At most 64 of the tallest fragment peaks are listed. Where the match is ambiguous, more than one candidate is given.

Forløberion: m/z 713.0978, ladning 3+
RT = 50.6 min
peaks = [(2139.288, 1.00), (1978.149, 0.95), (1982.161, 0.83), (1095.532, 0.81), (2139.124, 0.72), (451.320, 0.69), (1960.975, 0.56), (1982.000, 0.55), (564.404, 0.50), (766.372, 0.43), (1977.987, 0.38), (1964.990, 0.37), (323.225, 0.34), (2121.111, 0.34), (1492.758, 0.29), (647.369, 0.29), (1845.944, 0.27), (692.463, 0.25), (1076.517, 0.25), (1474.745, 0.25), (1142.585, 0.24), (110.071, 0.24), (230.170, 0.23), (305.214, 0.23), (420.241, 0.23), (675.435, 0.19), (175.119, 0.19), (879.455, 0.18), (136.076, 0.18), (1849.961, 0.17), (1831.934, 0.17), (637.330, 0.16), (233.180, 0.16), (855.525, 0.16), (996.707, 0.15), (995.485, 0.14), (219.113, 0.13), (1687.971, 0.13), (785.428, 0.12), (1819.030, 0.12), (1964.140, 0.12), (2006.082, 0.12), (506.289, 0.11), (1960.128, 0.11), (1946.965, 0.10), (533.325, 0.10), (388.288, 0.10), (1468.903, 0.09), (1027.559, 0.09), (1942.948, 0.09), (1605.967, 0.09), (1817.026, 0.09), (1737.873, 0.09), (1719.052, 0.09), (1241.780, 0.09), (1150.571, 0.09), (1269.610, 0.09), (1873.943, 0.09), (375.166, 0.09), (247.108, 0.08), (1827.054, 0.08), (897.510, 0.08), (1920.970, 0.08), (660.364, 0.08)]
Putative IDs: {"(+304.21)-DIHNLEDIK(+304.21)K(+304.21)": "90%"}
Mods: a TMTpro tag on the N-terminus, a TMTpro tag on K9 and a TMTpro tag on K10; Elemental formula: C77[13C]21H164N18[15N]6O27; Explained intensity: 11%; Bonds covered: 5 of 9; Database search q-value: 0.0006; Measured neutral mass: 2136.272 Da; Stretches of unproven order: H3-L5, E6-D7, I8-K9
Labelled peaks: 110.071 imm(H); 305.214 intact tag; 420.241 b1; 451.320 y1; 533.325 b2; 897.510 b5; 996.707 y3

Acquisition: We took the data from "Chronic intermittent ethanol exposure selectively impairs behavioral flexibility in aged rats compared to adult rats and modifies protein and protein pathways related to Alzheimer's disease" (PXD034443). The specimen is from Rattus norvegicus. Digestion enzyme: trypsin. The measurements were made on Q Exactive HF.